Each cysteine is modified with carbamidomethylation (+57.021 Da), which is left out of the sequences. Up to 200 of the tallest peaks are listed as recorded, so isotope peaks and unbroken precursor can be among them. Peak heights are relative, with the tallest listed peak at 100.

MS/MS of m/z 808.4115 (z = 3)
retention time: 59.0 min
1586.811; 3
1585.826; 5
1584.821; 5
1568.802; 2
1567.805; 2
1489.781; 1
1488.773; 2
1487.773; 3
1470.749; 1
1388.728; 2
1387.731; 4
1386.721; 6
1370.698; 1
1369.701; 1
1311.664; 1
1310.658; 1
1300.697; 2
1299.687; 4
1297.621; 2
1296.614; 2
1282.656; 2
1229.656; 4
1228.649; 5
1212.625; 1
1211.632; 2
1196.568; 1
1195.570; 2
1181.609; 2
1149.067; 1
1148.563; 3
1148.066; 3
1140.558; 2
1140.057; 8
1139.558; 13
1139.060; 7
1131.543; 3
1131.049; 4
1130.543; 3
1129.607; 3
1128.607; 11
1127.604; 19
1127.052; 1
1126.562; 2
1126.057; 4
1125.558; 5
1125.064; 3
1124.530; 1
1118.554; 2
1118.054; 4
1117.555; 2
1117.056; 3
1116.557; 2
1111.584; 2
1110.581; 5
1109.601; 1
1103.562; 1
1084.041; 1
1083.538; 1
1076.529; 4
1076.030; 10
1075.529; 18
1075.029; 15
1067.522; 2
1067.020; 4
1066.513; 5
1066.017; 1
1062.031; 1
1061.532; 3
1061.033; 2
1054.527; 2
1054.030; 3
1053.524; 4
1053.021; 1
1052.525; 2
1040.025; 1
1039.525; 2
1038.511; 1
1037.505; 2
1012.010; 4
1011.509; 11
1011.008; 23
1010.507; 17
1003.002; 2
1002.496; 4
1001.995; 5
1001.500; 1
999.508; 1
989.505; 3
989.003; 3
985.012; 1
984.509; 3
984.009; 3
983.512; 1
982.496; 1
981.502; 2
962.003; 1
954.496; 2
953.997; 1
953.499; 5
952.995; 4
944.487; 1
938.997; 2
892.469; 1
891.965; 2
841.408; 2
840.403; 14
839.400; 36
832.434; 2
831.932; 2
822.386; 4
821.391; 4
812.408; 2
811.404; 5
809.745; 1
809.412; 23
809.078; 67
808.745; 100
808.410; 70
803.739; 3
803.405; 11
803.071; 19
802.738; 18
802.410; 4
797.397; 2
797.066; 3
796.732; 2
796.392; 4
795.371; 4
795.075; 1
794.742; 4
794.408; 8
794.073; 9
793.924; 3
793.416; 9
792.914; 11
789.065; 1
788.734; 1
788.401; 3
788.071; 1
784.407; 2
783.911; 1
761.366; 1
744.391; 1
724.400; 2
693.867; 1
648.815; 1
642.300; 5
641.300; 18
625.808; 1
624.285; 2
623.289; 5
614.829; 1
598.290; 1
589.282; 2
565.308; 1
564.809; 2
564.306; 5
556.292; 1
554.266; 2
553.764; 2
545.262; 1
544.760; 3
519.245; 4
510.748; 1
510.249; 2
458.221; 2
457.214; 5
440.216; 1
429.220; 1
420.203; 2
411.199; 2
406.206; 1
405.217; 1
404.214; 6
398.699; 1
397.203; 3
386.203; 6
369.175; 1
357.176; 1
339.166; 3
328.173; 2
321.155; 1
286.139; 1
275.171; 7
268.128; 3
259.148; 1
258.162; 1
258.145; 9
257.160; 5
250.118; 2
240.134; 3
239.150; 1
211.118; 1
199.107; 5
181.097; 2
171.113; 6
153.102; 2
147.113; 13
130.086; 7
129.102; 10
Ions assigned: 147.113 is y(1)+ +K, 275.171 is y(2)+ +Q, 404.214 is y(3)+ +E, 519.245 is y(4)+ +D, 761.366 is y(6)+ +LE, 1127.604 is y(9)+ +PLR, 564.306 is y(9)++, 1228.649 is y(10)+ +T, 614.829 is y(10)++, 1299.687 is y(11)+ +A, 1386.721 is y(12)+ +S, 693.867 is y(12)++, 1487.773 is y(13)+ +T, 744.391 is y(13)++, 1584.821 is y(14)+ +P, 792.914 is y(14)++, 891.965 is y(16)++ +PT, 984.009 is y(18)++ +PS, 328.173 is b(3)+ +[Carbamyl]-GAR, 457.214 is b(4)+ +E, 641.300 is b(6)+ +PS, 321.155 is b(6)++, 839.400 is b(8)+ +PT, 420.203 is b(8)++, 1037.505 is b(10)+ +PT, 1124.530 is b(11)+ +S, 1195.570 is b(12)+ +A, 598.290 is b(12)++, 1296.614 is b(13)+ +T, 648.815 is b(13)++, 831.932 is b(16)++ +PLR, 952.995 is b(18)++ +LE, 1010.507 is b(19)++ +D, 1075.029 is b(20)++ +E, 1139.060 is b(21)++ +Q, 129.102 is y(1)-H2O+, 130.086 is y(1)-NH3+, 257.160 is y(2)-H2O+, 258.145 is y(2)-NH3+, 386.203 is y(3)-H2O+, 1109.601 is y(9)-H2O+, 1110.581 is y(9)-NH3+, 1211.632 is y(10)-NH3+, 1282.656 is y(11)-NH3+, 1369.701 is y(12)-NH3+, 1470.749 is y(13)-NH3+, 1567.805 is y(14)-NH3+, 783.911 is y(14)-H2O++, 784.407 is y(14)-NH3++, 1039.525 is y(19)-H2O++, 623.289 is b(6)-H2O+, 821.391 is b(8)-H2O+, 411.199 is b(8)-H2O++, 510.249 is b(10)-H2O++, 553.764 is b(11)-H2O++, 589.282 is b(12)-H2O++, 944.487 is b(18)-NH3++, 1001.500 is b(19)-H2O++, 1001.995 is b(19)-NH3++, 1066.017 is b(20)-H2O++, 1066.513 is b(20)-NH3++, 1130.543 is b(21)-NH3++, 429.220 is a(4)+, 811.404 is a(8)+, 802.410 is precursor-H2O+++, 802.738 is precursor-NH3+++, 808.410 is precursor+++, 171.113 is PT-CO internal, 181.097 is PT-H2O internal, 199.107 is PT internal, 268.128 is SPT-H2O internal, 286.139 is SPT internal, 357.176 is PTSA internal, 458.221 is PTSAT internal, 724.400 is PLRLED internal, 258.162 is y(2)-H2O+ M+1, 259.148 is y(2)-NH3+ M+1, 405.217 is y(3)+ M+1, 510.748 is b(10)-H2O++ M+1, 554.266 is b(11)-H2O++ M+1, 564.809 is y(9)++ M+1, 565.308 is y(9)++ M+2, 642.300 is b(6)+ M+1, 793.416 is y(14)++ M+1, 793.924 is y(14)++ M+2, 803.071 is precursor-NH3+++ M+1, 803.405 is precursor-NH3+++ M+2, 803.739 is precursor-NH3+++ M+3, 808.745 is precursor+++ M+1, 809.078 is precursor+++ M+2, 809.412 is precursor+++ M+3, 812.408 is a(8)+ M+1, 832.434 is b(16)++ M+1, 840.403 is b(8)+ M+1, 841.408 is b(8)+ M+2, 892.469 is y(16)++ M+1, 953.499 is b(18)++ M+1, 953.997 is b(18)++ M+2, 954.496 is b(18)++ M+3, 984.509 is y(18)++ M+1, 985.012 is y(18)++ M+2, 1002.496 is b(19)-NH3++ M+1, 1003.002 is b(19)-NH3++ M+2, 1011.008 is b(19)++ M+1, 1011.509 is b(19)++ M+2, 1012.010 is b(19)++ M+3, 1038.511 is b(10)+ M+1, 1040.025 is y(19)-H2O++ M+1, 1067.020 is b(20)-NH3++ M+1, 1067.522 is b(20)-NH3++ M+2, 1075.529 is b(20)++ M+1, 1076.030 is b(20)++ M+2, 1076.529 is b(20)++ M+3, 1111.584 is y(9)-NH3+ M+1, 1128.607 is y(9)+ M+1, 1129.607 is y(9)+ M+2, 1131.049 is b(21)-NH3++ M+1, 1131.543 is b(21)-NH3++ M+2, 1139.558 is b(21)++ M+1, 1140.057 is b(21)++ M+2, 1140.558 is b(21)++ M+3, 1196.568 is b(12)+ M+1, 1229.656 is y(10)+ M+1, 1297.621 is b(13)+ M+1, 1300.697 is y(11)+ M+1, 1370.698 is y(12)-NH3+ M+1, 1387.731 is y(12)+ M+1, 1388.728 is y(12)+ M+2, 1488.773 is y(13)+ M+1, 1489.781 is y(13)+ M+2, 1568.802 is y(14)-NH3+ M+1, 1585.826 is y(14)+ M+1
Candidate: [Carbamyl]-GAREPSPTPTSATPLRLEDEQK
Confidence in the match: fairly high
Chemical formula: C101H167N31O38
Calculated mass: 2422.2088 Da

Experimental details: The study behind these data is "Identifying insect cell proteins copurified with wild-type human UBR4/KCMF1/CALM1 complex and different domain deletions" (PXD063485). The sample material stems from Trichoplusia ni. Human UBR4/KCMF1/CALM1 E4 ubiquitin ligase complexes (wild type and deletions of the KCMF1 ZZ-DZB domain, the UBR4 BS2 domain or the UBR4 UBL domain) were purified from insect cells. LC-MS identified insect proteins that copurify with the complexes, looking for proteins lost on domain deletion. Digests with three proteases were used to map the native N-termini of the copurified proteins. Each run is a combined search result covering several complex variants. Sample details: strain: High Five cells; material: purified recombinant human UBR4/KCMF1/CALM1 complex with copurified insect proteins; extract: HisTrap affinity and size-exclusion purification. The proteins were cleaved with trypsin. The mass spectrometer used was Orbitrap Exploris 480, with HCD as the fragmentation method.